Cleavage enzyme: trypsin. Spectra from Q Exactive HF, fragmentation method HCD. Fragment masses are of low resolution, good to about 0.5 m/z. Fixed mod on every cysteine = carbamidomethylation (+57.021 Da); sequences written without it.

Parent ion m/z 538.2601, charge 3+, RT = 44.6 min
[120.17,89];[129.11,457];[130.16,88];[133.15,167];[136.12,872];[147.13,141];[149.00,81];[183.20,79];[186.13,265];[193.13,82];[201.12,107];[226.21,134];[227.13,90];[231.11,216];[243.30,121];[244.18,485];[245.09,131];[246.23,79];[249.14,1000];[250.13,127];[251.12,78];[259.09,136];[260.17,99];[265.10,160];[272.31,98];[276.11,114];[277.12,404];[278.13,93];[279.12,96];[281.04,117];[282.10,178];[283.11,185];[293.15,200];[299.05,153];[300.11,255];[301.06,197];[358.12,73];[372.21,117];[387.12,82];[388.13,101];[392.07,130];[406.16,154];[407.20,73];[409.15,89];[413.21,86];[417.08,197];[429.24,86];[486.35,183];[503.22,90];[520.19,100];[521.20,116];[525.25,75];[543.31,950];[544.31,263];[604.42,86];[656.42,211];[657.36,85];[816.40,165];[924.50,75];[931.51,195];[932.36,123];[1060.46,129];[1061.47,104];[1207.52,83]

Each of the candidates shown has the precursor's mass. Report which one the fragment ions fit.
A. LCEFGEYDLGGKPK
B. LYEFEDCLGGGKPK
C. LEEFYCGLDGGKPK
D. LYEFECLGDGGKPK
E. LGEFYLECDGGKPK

B, namely LYEFEDCLGGGKPK. The matched b and y ions number 8 for A, 17 for B, 9 for C, 13 for D and 9 for E.

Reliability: 99%
Peak identities: imm. F at 120.17, y1-18 at 129.11, imm. Y at 136.12, y1 at 147.13, y2 at 244.18, a2 at 249.14, b2-18 at 259.09, y6(2+) at 272.31, b2 at 277.12, y3 at 372.21, b3-18 at 388.13, b3 at 406.16, y4 at 429.24, y5 at 486.35, y6 at 543.31, y6+i at 544.31, y11(2+) at 604.42, y7 at 656.42, y7+i at 657.36, y8 at 816.40, y9 at 931.51, y9+i at 932.36, y10 at 1060.46, y10+i at 1061.47, y11 at 1207.52